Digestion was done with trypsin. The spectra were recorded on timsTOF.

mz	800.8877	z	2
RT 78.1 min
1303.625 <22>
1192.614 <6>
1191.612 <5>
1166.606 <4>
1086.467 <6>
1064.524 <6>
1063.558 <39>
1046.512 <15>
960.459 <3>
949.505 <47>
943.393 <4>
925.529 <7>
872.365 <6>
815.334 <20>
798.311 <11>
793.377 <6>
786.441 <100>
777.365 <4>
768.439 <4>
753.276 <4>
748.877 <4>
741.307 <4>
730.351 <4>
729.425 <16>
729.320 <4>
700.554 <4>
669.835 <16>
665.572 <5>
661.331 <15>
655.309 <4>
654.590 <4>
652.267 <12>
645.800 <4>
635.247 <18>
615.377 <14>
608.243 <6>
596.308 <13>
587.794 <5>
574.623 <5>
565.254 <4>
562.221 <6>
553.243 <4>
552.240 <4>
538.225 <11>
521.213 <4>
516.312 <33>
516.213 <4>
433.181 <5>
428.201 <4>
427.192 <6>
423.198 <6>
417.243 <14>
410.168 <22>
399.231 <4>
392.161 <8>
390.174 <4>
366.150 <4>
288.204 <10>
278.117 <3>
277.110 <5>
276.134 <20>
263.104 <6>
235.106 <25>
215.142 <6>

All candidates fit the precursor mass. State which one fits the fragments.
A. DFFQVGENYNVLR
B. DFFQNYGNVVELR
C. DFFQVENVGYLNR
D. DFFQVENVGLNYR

Choice B, DFFQNYGNVVELR. Matched ions (b and y): 8 for A, 17 for B, 7 for C and 7 for D.

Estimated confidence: 0.99
Peak assignments: a2+ (235.11) | b2+ (263.10) | internal-FQ (276.13) | y2+ (288.20) | internal-FQN (390.17) | b3-H2O+ (392.16) | y3-H2O+ (399.23) | b3+ (410.17) | y3+ (417.24) | internal-FFQ (423.20) | y4+ (516.31) | b4-NH3+ (521.21) | b4+ (538.23) | y10-NH3++ (587.79) | y10++ (596.31) | y5+ (615.38) | b5-NH3+ (635.25) | b5+ (652.27) | y11-NH3++ (661.33) | y11++ (669.84) | y6+ (729.43) | y7-H2O+ (768.44) | y7+ (786.44) | b6-NH3+ (798.31) | b6+ (815.33) | b7+ (872.37) | y8+ (949.51) | y9-NH3+ (1046.51) | y9+ (1063.56) | y10+ (1191.61) | y10+ M+1 (1192.61)